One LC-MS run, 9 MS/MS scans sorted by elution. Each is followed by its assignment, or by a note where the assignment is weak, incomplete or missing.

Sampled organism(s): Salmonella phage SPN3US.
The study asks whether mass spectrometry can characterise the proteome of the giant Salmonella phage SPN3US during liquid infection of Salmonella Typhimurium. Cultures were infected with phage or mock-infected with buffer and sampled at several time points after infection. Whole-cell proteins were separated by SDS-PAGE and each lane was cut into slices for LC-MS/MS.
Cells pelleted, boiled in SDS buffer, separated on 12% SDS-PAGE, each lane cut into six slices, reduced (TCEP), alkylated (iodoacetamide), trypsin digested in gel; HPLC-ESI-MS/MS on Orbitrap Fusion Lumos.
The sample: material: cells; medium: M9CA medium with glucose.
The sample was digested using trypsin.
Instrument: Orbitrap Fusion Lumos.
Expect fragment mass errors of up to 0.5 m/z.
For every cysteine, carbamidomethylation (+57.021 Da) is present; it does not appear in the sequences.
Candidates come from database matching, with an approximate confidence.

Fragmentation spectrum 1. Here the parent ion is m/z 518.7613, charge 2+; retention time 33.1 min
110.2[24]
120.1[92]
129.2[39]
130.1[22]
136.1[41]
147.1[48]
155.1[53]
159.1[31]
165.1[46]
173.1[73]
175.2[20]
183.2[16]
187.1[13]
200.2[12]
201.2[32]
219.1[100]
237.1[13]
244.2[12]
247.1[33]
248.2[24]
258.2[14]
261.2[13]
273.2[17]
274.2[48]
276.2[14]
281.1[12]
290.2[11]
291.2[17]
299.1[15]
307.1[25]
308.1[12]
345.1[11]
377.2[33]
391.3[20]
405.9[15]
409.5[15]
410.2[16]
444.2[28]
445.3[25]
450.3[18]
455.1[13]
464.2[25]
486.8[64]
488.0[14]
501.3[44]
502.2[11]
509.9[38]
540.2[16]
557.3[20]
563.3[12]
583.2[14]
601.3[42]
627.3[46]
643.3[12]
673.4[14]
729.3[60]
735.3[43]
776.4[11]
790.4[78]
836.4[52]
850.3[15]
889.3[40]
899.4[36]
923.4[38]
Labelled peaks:
147.1 y(1)
248.2 y(2)
377.2 y(3)
464.2 y(4)
563.3 y(5)
735.3 y(7)
836.4 y(8)
923.4 y(9)
201.2 b(2)
129.2 y(1)-H2O
173.1 a(2)
274.2 a(3)
509.9 precursor-H2O++
Candidate sequences:
1. LSTGDVSETK (0.99)

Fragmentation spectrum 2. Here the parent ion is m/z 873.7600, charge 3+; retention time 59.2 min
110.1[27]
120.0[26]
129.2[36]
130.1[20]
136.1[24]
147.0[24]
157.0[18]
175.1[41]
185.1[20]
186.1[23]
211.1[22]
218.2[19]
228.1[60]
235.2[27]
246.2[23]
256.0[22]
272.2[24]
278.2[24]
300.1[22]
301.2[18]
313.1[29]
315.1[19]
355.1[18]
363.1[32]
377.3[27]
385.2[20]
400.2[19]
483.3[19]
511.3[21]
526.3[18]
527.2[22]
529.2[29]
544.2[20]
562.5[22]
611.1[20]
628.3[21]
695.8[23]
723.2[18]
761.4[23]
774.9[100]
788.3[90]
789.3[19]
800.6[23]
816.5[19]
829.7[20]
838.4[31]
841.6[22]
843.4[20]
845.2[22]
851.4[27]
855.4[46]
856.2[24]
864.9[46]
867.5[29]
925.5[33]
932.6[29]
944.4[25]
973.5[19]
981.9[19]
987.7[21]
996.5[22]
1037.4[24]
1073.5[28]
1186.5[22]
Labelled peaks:
175.1 y(1)
526.3 y(4)
925.5 y(8)
851.4 y(15)++
186.1 b(2)
315.1 b(3)
544.2 b(5)
527.2 b(5)-NH3
157.0 y(1)-H2O or y(2)++
1037.4 y(18)++ or b(19)-H2O++
110.1 immonium H
120.0 immonium F
Candidate sequences:
1. QGETQLLFVSHHAEDAPACITHR with an M+2 precursor (0.40)

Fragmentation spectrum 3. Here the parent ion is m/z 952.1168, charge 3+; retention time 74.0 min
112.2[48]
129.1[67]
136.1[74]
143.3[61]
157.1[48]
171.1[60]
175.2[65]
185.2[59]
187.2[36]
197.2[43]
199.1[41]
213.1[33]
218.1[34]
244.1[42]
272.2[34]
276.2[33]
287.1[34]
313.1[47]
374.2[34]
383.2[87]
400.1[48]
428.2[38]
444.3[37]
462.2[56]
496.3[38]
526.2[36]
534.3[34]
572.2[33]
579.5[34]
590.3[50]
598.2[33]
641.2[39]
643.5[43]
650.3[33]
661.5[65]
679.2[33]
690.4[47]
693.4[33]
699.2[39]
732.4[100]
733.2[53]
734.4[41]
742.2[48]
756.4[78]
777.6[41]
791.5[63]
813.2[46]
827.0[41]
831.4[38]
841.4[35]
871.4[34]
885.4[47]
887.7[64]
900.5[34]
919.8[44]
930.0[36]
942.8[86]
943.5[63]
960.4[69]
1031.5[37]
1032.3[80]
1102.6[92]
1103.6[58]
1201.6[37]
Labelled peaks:
175.2 y(1)
462.2 y(4)
590.3 y(5)
661.5 y(6)
732.4 y(7)
960.4 y(9)
1031.5 y(10)
1102.6 y(11)
1201.6 y(12)
185.2 b(2)
313.1 b(3)
444.3 b(4)
572.2 b(5)
900.5 b(8)
791.5 b(14)++
827.0 b(15)++
157.1 a(2) or y(1)-H2O
1103.6 y(11) isotope
Candidate sequences:
1. LAQMQQLSHQDDDAAVAADLAAQTGER with an M+1 precursor (0.60)
2. LAQMQQLSHQ(deam)DDDAAVAADLAAQTGER (0.15)
3. LAQMQ(deam)QLSHQDDDAAVAADLAAQTGER (0.05)

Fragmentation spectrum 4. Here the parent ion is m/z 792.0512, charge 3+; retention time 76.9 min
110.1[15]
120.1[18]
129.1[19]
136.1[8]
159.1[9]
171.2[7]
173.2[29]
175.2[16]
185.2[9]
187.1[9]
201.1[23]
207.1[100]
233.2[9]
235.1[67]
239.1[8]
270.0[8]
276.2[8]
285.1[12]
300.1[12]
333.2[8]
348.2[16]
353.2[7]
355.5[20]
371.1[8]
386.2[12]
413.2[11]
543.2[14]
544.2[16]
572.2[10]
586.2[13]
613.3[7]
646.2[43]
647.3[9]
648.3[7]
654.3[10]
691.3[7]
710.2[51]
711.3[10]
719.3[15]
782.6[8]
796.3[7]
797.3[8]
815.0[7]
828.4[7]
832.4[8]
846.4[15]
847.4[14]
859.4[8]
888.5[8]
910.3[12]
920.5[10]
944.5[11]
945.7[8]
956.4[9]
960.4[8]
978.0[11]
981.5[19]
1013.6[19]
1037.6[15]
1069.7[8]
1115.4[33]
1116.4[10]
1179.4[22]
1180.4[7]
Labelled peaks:
175.2 y(1)
613.3 y(4)
710.2 y(5)
910.3 y(7)
1179.4 y(10)
654.3 y(11)++
796.3 y(13)++
920.5 y(15)++
978.0 y(16)++
1013.6 y(17)++
235.1 b(2)
348.2 b(3)
646.2 b(11)++
832.4 b(15)++
207.1 a(2)
110.1 immonium H
120.1 immonium F
136.1 immonium Y
711.3 y(5) isotope
1180.4 y(10) isotope
Candidate sequences:
1. SFIADFTHFKPGDTVPQM(ox)YR with an M+1 precursor (0.99)

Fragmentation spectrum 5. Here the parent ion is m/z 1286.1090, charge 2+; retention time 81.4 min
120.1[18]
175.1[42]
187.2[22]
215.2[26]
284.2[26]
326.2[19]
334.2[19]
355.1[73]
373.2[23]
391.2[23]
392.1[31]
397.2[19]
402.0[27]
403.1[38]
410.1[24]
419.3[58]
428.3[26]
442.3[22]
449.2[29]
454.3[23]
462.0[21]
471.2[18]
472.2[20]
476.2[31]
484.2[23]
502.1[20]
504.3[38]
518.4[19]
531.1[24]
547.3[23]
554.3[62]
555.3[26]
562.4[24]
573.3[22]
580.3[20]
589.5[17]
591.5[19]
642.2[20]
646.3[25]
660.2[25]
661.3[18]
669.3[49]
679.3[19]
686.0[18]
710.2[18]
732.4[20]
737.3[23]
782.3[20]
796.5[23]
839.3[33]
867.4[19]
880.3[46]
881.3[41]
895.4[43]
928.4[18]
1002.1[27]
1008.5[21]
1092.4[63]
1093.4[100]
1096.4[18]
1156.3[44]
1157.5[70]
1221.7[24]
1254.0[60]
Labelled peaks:
175.1 y(1)
419.3 y(3)
547.3 y(4)
710.2 y(5)
1156.3 y(9)
215.2 b(2)
373.2 b(4)
504.3 b(5)
591.5 b(6)
355.1 b(4)-H2O
573.3 b(6)-H2O
660.2 b(7)-H2O
187.2 a(2)
120.1 immonium F
Candidate sequences:
1. TLTGMSSINFSFKPDAYYQPM(ox)R with an M+1 precursor (0.90)

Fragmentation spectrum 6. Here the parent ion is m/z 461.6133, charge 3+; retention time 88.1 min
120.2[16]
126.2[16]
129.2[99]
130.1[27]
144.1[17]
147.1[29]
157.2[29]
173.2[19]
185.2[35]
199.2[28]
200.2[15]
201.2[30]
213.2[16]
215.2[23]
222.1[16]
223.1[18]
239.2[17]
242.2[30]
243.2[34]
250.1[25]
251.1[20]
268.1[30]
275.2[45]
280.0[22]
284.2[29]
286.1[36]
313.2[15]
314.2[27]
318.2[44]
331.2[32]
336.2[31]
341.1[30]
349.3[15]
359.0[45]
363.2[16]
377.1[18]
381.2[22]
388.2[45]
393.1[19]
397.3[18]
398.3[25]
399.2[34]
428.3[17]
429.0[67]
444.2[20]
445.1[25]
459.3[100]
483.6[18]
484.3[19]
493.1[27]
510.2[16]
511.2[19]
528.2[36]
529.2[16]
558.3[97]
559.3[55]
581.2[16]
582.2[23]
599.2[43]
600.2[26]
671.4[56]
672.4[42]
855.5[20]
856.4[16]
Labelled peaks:
147.1 y(1)
275.2 y(2)
388.2 y(3)
459.3 y(4)
558.3 y(5)
671.4 y(6)
336.2 y(6)++
855.5 y(8)
428.3 y(8)++
493.1 y(9)++
399.2 b(3)
528.2 b(4)
599.2 b(5)
510.2 b(4)-H2O
511.2 b(4)-NH3
581.2 b(5)-H2O
582.2 b(5)-NH3
286.1 b(2) or y(8)+++
529.2 b(4) isotope
Candidate sequences:
1. (ac)-ENLEALLVALKK (0.85)

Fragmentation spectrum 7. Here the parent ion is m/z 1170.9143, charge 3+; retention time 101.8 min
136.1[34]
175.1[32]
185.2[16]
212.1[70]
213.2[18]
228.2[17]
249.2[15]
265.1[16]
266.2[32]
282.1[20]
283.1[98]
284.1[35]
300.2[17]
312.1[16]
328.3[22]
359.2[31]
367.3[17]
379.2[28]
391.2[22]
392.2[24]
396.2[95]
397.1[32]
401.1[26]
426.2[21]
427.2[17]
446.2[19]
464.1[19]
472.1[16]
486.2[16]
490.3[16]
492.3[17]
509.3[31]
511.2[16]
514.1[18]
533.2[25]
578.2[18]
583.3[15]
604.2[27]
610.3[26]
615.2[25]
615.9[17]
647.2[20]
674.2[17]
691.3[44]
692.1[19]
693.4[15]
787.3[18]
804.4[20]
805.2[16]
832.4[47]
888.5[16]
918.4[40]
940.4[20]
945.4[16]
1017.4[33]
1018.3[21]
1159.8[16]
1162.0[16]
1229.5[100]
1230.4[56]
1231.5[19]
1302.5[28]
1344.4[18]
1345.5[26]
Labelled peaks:
175.1 y(1)
359.2 y(3)
446.2 y(4)
604.2 y(6)
691.3 y(7)
804.4 y(8)
918.4 y(9)
1017.4 y(10)
1229.5 y(12)
212.1 b(2)
283.1 b(3)
396.2 b(4)
509.3 b(5)
610.3 b(6)
888.5 b(8)
832.4 b(15)++
945.4 b(18)++
787.3 y(8)-NH3
265.1 b(3)-H2O
379.2 b(4)-NH3
492.3 b(5)-NH3
136.1 immonium Y
397.1 b(4) isotope
1018.3 y(10) isotope
1230.4 y(12) isotope
Candidate sequences:
1. NPALITMFDRPTFSAGAVYIDPDVNISGTSPSR with an M+1 precursor (0.45)
2. NPALITMFDR(cit)PTFSAGAVYIDPDVNISGTSPSR (0.20)

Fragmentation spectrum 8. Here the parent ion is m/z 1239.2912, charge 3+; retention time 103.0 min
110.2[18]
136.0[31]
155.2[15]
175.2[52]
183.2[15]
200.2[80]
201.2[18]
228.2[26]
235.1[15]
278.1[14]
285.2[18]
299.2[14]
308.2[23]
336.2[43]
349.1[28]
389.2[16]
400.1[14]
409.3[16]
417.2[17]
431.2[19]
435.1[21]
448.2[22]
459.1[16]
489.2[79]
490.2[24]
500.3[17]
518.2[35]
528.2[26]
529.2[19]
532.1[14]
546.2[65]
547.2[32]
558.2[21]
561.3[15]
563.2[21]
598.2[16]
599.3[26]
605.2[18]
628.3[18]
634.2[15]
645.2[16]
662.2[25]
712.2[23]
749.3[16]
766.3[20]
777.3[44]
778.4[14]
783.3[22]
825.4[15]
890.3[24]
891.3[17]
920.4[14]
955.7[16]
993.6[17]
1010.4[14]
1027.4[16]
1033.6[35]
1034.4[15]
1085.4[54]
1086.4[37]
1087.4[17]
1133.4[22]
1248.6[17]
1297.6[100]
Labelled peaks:
175.2 y(1)
489.2 y(3)
459.1 y(7)++
1085.4 y(9)
1297.6 y(22)++
228.2 b(2)
400.1 b(4)
563.2 b(5)
662.2 b(6)
825.4 b(7)
1010.4 b(9)
285.2 y(2)-H2O
546.2 b(5)-NH3
645.2 b(6)-NH3
200.2 a(2)
634.2 a(6)
1248.6 y(10) or y(21)++
110.2 immonium H
136.0 immonium Y
490.2 y(3) isotope
1086.4 y(9) isotope
Candidate sequences:
1. NIN(deam)GYVYNAIPPITHPNFEVVNYPATVLDWQR (0.85)

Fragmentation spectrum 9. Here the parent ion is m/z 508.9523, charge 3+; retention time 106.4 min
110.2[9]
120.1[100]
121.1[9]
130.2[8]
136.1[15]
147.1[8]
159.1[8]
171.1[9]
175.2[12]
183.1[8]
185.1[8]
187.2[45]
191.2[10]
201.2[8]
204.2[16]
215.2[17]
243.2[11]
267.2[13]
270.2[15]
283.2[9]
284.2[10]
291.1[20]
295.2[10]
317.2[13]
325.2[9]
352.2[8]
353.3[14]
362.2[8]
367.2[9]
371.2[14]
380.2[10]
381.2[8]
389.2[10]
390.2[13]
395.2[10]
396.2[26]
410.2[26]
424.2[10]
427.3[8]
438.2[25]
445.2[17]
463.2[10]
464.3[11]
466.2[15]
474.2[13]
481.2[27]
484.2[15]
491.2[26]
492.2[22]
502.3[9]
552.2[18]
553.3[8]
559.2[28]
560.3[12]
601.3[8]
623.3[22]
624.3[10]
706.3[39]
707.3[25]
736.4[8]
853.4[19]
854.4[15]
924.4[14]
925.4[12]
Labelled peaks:
147.1 y(1)
204.2 y(2)
317.2 y(3)
159.1 y(3)++
445.2 y(4)
559.2 y(5)
706.3 y(6)
853.4 y(7)
427.3 y(7)++
924.4 y(8)
463.2 y(8)++
215.2 b(2)
389.2 b(4)
502.3 b(5)
601.3 b(6)
410.2 b(8)++
130.2 y(1)-NH3
187.2 a(2)
474.2 a(5)
484.2 b(5)-H2O or b(9)++
120.1 immonium F
560.3 y(5) isotope
Candidate sequences:
1. TLSSLVAFFNQLGK (0.99)